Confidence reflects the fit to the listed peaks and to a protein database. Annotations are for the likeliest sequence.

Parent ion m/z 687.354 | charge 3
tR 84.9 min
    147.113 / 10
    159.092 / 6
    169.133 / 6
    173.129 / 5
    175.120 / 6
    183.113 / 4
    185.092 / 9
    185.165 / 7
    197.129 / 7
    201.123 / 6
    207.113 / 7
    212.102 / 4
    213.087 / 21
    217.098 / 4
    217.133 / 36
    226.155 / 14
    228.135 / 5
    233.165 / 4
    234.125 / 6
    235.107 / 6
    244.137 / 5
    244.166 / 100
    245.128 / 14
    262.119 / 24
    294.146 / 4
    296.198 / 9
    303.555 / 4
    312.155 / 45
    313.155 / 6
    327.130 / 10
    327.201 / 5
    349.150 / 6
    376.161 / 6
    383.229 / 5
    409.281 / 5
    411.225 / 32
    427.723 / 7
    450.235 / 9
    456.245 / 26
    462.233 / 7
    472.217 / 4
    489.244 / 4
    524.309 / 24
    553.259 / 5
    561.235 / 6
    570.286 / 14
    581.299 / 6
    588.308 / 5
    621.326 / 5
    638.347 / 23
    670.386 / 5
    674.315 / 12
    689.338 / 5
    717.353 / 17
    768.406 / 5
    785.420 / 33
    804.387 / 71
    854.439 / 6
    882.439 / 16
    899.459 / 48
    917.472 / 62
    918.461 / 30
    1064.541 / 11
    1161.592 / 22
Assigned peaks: 244.166 y2, 804.387 y7, 917.472 y8, 899.459 b8, 312.155 b3, 217.133 internal PF-CO, 785.420 b7, 411.225 b4, 456.245 y4, 262.119 internal NF, 524.309 b5, 638.347 b6, 1161.592 y10, 213.087 b2, 717.353 y6, 882.439 b8-NH3, 245.128 internal PF, 570.286 y5, 226.155 y2-H2O, 1064.541 y9, 327.130 internal NPD, 147.113 y1, 185.092 a2, 450.235 y8-H2O²⁺, 296.198 internal PVV, 197.129 internal PV, 207.113 internal SF-CO, 462.233 internal ISFN, 376.161 internal NFN, 169.133 internal PV-CO, 201.123 internal IS, 234.125 internal NF-CO, 581.299 y10²⁺, 349.150 internal SFN, 235.107 internal SF, 409.281 internal PVVL, 383.229 a4, 228.135 internal LN, 173.129 internal IS-CO, 327.201 internal VLN, 553.259 y5-NH3, 621.326 b6-NH3, 294.146 b3-H2O, 183.113 internal IS-H2O, 217.098 internal SF-H2O, 212.102 internal NP, 489.244 internal LNFN
Best hit: DPVVLNFNPFISFNPDPK
Reliability: 0.99
Modifications: none; Elemental formula: C98H142N22O27; Intensity explained: 87%; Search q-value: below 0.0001; From protein: Carnitine O-palmitoyltransferase 2, mitochondrial (CPT2, Q2KJB7); Species: Bos taurus; Observed mass: 2059.040 Da; Residues the ladder does not order: D1-P2, P15-D16

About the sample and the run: The material is from Bos taurus. The sample: strain: German Holstein; material: kidney cortex and medulla; medium: total mixed ration, 15% crude protein. Proteins were cut into peptides with trypsin. The instrument used was Q Exactive HF.